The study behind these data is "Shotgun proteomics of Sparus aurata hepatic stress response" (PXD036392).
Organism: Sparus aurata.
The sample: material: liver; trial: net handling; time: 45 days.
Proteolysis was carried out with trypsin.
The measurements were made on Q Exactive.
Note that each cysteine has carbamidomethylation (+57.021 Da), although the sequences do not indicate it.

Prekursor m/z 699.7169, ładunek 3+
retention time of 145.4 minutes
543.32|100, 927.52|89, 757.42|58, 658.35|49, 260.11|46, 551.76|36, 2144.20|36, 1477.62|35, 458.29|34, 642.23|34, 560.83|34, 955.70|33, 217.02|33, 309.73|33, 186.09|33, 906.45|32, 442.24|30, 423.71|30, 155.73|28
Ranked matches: {"VCLLQDSLLQGLVDSPALR": "90%"}
Mods: only the fixed ones | Formula: C91H157N25O29S | Error: -0.5 ppm | Explained intensity: 47% | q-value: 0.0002 | Taxon: Sparus aurata
Labelled peaks: {"y5": 543.32, "y6": 658.35, "y7": 757.42, "y9": 927.52, "b2": 260.11, "int QG": 186.09}